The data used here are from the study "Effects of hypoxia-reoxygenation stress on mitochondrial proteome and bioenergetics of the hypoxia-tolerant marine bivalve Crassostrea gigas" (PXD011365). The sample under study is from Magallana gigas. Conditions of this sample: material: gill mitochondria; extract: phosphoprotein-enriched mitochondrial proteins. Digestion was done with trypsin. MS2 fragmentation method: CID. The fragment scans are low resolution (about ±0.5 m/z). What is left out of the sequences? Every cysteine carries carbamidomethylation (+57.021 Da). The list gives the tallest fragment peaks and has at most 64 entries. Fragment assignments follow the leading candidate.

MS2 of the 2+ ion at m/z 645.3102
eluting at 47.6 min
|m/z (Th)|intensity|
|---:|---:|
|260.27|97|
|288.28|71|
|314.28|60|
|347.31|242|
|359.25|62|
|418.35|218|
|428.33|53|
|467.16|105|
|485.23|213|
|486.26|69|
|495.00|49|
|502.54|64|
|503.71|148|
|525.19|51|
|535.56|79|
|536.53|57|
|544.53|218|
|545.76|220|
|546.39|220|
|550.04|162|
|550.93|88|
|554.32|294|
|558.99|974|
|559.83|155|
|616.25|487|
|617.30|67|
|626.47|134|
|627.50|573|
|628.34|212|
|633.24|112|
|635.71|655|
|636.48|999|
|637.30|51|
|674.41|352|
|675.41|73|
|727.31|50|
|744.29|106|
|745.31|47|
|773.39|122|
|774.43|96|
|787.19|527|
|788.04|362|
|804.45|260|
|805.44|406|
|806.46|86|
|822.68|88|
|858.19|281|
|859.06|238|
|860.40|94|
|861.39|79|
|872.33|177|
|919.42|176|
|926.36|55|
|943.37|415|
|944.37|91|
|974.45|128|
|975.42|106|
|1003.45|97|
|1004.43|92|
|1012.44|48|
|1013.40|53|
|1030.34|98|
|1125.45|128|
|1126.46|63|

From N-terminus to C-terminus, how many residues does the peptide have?
12 amino acid residues.

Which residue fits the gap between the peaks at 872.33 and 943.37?
With a residue mass of 71.04, alanine (A) matches the gap of 71.04.

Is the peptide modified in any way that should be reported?
Yes; cyclisation to pyroglutamate on the N-terminus.

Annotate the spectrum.
260.27 (y2), 347.31 (y3), 418.35 (y4), 546.39 (y5), 674.41 (y6), 805.44 (y7), 919.42 (y8), 503.71 (y9^2), 554.32 (y10^2), 485.23 (b5), 616.25 (b6), 744.29 (b7), 872.33 (b8), 943.37 (b9), 1030.34 (b10), 467.16 (b5-H2O), 727.31 (b7-NH3), 926.36 (b9-NH3), 1012.44 (b10-H2O), 1013.40 (b10-NH3), 1125.45 (b11-H2O), 636.48 (precursor-H2O^2), 486.26 (b5 M+1), 617.30 (b6 M+1), 675.41 (y6 M+1), 745.31 (b7 M+1), 806.46 (y7 M+1), 944.37 (b9 M+1)

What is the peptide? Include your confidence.
(pyro)-QATSNMQQASLK, 99%

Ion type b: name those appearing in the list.
b5, b6, b7, b8, b9 and b10.